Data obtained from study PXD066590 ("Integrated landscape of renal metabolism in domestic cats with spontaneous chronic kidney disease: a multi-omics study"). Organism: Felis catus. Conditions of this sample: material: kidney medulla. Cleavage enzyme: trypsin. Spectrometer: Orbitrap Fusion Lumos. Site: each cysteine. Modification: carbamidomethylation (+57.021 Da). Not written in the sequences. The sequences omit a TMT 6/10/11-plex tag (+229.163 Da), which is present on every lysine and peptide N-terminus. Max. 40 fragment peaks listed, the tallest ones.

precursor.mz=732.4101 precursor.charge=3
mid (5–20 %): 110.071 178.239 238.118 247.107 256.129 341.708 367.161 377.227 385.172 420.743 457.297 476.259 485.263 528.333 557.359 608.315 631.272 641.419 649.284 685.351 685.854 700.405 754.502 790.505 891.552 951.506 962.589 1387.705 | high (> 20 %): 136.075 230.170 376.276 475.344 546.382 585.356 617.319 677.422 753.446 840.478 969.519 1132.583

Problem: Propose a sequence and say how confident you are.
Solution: NLQPASEYTATLMAVK (0.99)

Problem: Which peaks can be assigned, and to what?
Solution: 136.08 -> Y immonium, 230.17 -> cleaved tag, 238.12 -> int. PAS-18, 256.13 -> int. PAS, 376.28 -> y1, 385.17 -> int. PASE, 457.30 -> b2, 475.34 -> y2, 546.38 -> y3, 557.36 -> a3, 585.36 -> b3, 649.28 -> int. PASEYT, 677.42 -> y4, 753.45 -> b5, 790.51 -> y5, 840.48 -> b6, 891.55 -> y6, 951.51 -> b7-18, 962.59 -> y7, 969.52 -> b7, 1132.58 -> b8, 1387.71 -> b11-18

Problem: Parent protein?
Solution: Fibronectin (FN1, A0ABI7ZUC0), residues 1055 to 1070.